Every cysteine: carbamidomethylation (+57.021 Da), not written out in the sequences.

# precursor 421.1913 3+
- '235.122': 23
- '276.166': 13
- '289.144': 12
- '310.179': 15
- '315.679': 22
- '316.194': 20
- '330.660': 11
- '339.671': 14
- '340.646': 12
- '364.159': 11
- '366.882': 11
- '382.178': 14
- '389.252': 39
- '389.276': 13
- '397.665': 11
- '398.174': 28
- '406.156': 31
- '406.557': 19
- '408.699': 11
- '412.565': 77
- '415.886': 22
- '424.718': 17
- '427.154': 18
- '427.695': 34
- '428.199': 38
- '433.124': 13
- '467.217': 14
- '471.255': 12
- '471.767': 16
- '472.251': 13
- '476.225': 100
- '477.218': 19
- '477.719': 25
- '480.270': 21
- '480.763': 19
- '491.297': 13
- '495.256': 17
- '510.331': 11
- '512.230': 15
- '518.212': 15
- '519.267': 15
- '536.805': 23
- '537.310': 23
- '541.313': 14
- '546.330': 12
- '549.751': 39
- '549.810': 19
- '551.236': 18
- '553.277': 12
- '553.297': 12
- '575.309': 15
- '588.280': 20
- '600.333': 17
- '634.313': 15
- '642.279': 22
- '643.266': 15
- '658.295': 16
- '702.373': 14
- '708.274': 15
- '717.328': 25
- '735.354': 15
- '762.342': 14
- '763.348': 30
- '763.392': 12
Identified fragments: 310.179 [y2]; 427.695 [y6^2]; 467.217 [y7-H2O^2]; 476.225 [y7^2]; 549.751 [y8^2]; 588.280 [y4]; 717.328 [y5]
Putative peptide: YFPHEFMYK
ID confidence: fairly high
Modifications: none
Chemical formula: C63H80N12O14S
Theoretical neutral mass: 1260.5638 Da
Error: -9.3 ppm
Backbone bonds with an ion: 6 of 8
Neutral mass: 1260.552 Da
Stretches of unproven order: F6-M7, Y8-K9

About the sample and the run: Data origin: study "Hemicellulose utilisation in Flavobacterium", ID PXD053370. This one is from Flavobacterium sp. F52. Cultures harvested at mid-late growth, lysed by boiling in LDS buffer, single SDS-PAGE gel band excised, reduced/alkylated, trypsin digested; nanoLC-ESI-MS/MS on Orbitrap Fusion, 60 min gradient, 25 cm column; MaxQuant LFQ. Sample conditions: material: whole cells; medium: minimal A medium with glucose. Proteins were cut into peptides with trypsin. MS used: Orbitrap Fusion.